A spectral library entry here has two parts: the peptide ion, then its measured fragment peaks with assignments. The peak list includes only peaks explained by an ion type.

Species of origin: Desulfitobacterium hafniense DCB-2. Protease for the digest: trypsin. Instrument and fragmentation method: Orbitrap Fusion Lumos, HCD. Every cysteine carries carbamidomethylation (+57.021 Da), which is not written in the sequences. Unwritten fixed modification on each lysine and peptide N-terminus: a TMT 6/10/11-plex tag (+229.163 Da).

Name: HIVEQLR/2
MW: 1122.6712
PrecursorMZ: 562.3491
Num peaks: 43
101.072 68 imm Q
110.072 130 imm H
112.088 49 imm R-NH3
158.094 272 y1-NH3
175.121 845 y1
185.167 41 internal-IV-CO
213.162 52 internal-IV
214.157 34 internal-QL-CO
229.121 38 internal-VE
230.173 999 cleaved tag
240.100 79 internal-EQ-H2O
242.152 29 internal-QL
258.111 86 internal-EQ
271.179 239 y2-NH3
288.206 106 y2
339.238 282 a1
342.206 33 internal-IVE
354.720 171 b4^2+
357.180 100 internal-VEQ
367.233 968 b1
371.196 30 internal-EQL
398.255 42 y3-H2O
399.239 74 y3-NH3
416.266 393 y3
418.750 113 b5^2+
452.323 125 a2
470.266 59 internal-IVEQ
480.318 711 b2
528.283 35 y4-NH3
545.310 139 y4
551.393 50 a3
553.836 30 parent-NH3^2+
579.388 465 b3
627.352 48 y5-NH3
644.379 459 y5
680.436 89 a4
708.431 593 b4
740.437 37 y6-NH3
757.464 851 y6
808.495 108 a5
836.491 436 b5
921.578 43 a6
949.584 28 b6
Estimated probability: 99%

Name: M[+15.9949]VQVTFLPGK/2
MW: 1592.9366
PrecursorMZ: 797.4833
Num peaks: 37
120.082 31 imm F
230.172 403 cleaved tag
311.174 27 internal-QVT-H2O
329.185 13 internal-QVT
358.269 156 y1-H2O
376.280 149 y1
377.210 98 b1
412.280 145 b2-CH4SO
433.302 57 y2
448.284 22 a2
476.279 40 b2
512.345 87 y3-H2O
530.356 999 y3
540.340 327 b3-CH4SO
576.344 11 a3
604.339 66 b3
639.409 176 b4-CH4SO
643.440 171 y4
675.413 12 a4
703.408 35 b4
740.458 252 b5-CH4SO
765.484 459 parent-CH4SO^2+
786.446 16 b5-H2O
790.510 113 y5
804.457 43 b5
887.528 267 b6-CH4SO
891.559 161 y6
923.531 14 a6
933.514 17 b6-H2O
951.526 38 b6
972.617 56 y7-H2O
990.628 75 y7
1000.613 249 b7-CH4SO
1064.612 25 b7
1101.662 17 y8-NH3
1118.688 40 y8
1217.756 33 y9
Estimated probability: 99%

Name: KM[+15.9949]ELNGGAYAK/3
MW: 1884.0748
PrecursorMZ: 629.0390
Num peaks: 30
136.077 188 imm Y
230.172 785 cleaved tag
294.220 87 b1^2+
376.280 511 y1
429.309 53 y2-H2O
432.261 157 b3^2+
447.318 588 y2
545.826 59 b5^2+
574.336 42 b6^2+
587.434 125 b1
592.370 145 y3-H2O
602.847 72 b7^2+
607.706 999 parent-CH4SO^3+
610.382 478 y3
638.366 58 b8^2+
638.868 61 b8^2+ iso1
681.420 170 y4
738.442 242 y5
795.464 434 y6
799.516 130 b3-CH4SO
892.482 50 y7-NH3
909.508 325 y7
912.603 57 b4-CH4SO
1022.593 152 y8
1026.643 70 b5-CH4SO
1140.689 73 b7-CH4SO
1151.636 77 y9
1211.727 113 b8-CH4SO
1234.674 113 y10-CH4SO
1374.789 55 b9-CH4SO
Estimated probability: 99%

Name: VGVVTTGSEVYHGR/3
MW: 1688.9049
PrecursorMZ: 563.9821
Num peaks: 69
102.056 42 imm E
110.073 135 imm H
136.078 82 imm Y
141.068 22 internal-TG-H2O
145.063 22 internal-GS
157.099 30 internal-GV
158.095 26 y1-NH3
159.079 49 internal-TG
175.110 39 internal-TT-CO
175.121 130 y1
183.115 48 internal-VT-H2O
185.095 84 internal-TT-H2O
185.106 102 y3^2+
189.090 30 internal-SE-CO
195.090 52 internal-HG
199.074 32 internal-SE-H2O
201.126 44 internal-VT
203.106 27 internal-TT
215.117 20 y2-NH3
217.085 67 internal-SE
228.101 57 internal-TGS-H2O
230.174 112 cleaved tag
232.144 229 y2
246.112 24 internal-TGS
256.097 54 internal-GSE-H2O
266.639 64 y4^2+
273.139 37 internal-YH-CO
274.107 25 internal-GSE
301.134 120 internal-YH
301.248 62 a1
316.155 18 internal-SEV
316.174 33 y5^2+
329.244 112 b1
352.178 120 y3-NH3
358.156 14 internal-YHG
369.205 251 y3
371.691 29 y6-H2O^2+
373.178 15 internal-GSEV
375.157 15 internal-TGSE
386.266 409 b2
400.204 25 internal-VYH
424.213 19 y7^2+
452.724 17 y8^2+
457.341 263 a3
485.336 999 b3
515.244 37 y4-NH3
532.271 328 y4
556.411 60 a4
584.406 407 b4
614.314 15 y5-NH3
631.341 174 y5
657.461 15 a5
667.445 98 b5-H2O
685.456 102 b5
742.374 17 y6-H2O
760.385 67 y6
786.505 20 b6
843.527 25 b7
847.418 71 y7
886.430 15 y8-H2O
904.440 151 y8
912.549 19 b8-H2O
930.560 20 b8
987.478 13 y9-H2O
988.476 14 y9-H2O iso1
1005.489 78 y9
1059.604 28 b9
1106.538 35 y10
1107.541 36 y10 iso1
Estimated probability: 99%

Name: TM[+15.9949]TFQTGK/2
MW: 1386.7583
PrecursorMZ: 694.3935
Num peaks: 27
120.082 42 imm F
230.173 999 cleaved tag
303.227 326 a1
331.223 303 b1
376.281 147 y1
414.261 148 b2-CH4SO
433.303 376 y2
478.260 36 b2
515.310 168 b3-CH4SO
516.342 17 y3-H2O
517.326 18 y3-NH3
534.353 301 y3
551.314 21 a3
579.309 24 b3
644.403 17 y4-H2O
645.386 56 y4-NH3
662.397 767 parent-CH4SO^2+
698.385 13 a4
726.380 15 b4
790.441 140 b5-CH4SO
809.483 234 y5
854.440 13 b5
891.490 48 b6-CH4SO
893.506 16 y6-NH3
910.532 89 y6
948.512 28 b7-CH4SO
993.570 116 y7-CH4SO
Estimated probability: 99%

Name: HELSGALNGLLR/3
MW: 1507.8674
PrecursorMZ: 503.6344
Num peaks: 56
102.056 138 imm E
144.079 19 internal-NG-CO
145.063 72 internal-SG
157.135 70 internal-AL-CO
158.094 70 y1-NH3
172.074 84 internal-NG
175.121 384 y1
183.115 35 internal-LS-H2O
184.121 114 b1^2+
185.131 17 internal-AL
201.126 18 internal-LS
216.101 66 internal-SGA
228.137 51 internal-LN
230.173 278 cleaved tag
240.137 47 internal-LSG-H2O
248.643 346 b2^2+
258.148 22 internal-LSG
271.180 185 y2-NH3
285.159 190 internal-LNG
288.207 153 y2
296.180 48 b3-H2O^2+
305.186 222 b3^2+
339.239 150 a1
339.697 251 b4-H2O^2+
348.703 155 b4^2+
367.235 865 b1
368.208 361 b5-H2O^2+
377.214 502 b5^2+
384.264 37 y3-NH3
398.246 30 internal-LNGL
401.293 56 y3
403.728 24 b6-H2O^2+
412.733 75 b6^2+
441.288 46 y4-NH3
458.315 412 y4
468.284 117 a2
496.279 999 b2
555.333 181 y5-NH3
572.359 728 y5
581.370 36 a3
609.365 150 b3
668.416 48 y6-NH3
678.387 26 b4-H2O
685.445 264 y6
696.400 80 b4
725.425 20 a5
735.410 54 b5-H2O
753.420 248 b5
756.483 77 y7
796.465 128 a6
806.447 20 b6-H2O
813.505 187 y8
824.458 208 b6
882.527 19 y9-H2O
883.516 36 y9-NH3
900.538 233 y9
Estimated probability: 99%